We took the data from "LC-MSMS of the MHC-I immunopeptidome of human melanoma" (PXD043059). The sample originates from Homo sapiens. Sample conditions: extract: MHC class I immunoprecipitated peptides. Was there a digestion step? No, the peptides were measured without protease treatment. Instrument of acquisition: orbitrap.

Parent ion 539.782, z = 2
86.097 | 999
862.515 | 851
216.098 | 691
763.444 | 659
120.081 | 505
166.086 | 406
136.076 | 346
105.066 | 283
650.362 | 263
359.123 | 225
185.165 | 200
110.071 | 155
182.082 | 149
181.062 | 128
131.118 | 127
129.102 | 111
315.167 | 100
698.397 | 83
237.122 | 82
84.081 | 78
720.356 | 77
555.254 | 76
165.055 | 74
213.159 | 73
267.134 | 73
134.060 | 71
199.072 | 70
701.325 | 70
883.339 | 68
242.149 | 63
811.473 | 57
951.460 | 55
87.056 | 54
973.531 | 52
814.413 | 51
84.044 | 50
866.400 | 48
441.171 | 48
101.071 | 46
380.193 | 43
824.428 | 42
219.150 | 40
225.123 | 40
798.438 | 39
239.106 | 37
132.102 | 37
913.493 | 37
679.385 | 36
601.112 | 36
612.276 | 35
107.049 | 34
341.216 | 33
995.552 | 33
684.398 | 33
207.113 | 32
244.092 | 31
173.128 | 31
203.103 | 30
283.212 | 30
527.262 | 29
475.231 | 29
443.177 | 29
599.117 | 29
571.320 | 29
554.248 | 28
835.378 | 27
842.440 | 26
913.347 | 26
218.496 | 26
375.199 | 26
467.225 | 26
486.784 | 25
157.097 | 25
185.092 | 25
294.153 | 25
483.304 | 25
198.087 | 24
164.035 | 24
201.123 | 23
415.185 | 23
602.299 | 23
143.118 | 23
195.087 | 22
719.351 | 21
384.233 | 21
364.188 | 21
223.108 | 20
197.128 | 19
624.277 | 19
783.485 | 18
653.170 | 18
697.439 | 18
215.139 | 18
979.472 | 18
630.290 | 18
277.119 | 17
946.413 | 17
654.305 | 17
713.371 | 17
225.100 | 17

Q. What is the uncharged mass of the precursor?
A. 1077.549 Da [(m/z − 1.00728) × 2].

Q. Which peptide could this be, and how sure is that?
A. VLLEHSYAF
Match confidence: 0.99
Runners-up: none found

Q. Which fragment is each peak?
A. imm(L/I) (86.097), imm(F) (120.081), y1+ (166.086), imm(Y) (136.076), a2+ (185.165), imm(H) (110.071), y2+ (237.122), b2+ (213.159), imm(E-H2O) (84.044), y7+ (866.400), int. LEH (380.193), b7-H2O+ (824.428), b6+ (679.385), b7+ (842.440), int. LEHS (467.225), y5+ (624.277)
Another precursor seems to contribute: SQVLNRLTF (2+), giving b2+ (216.098), y2+ (267.134), b3+ (315.167), y5+ (650.362), b6+ (698.397), y6+ (763.444), b7+ (811.473), y7+ (862.515)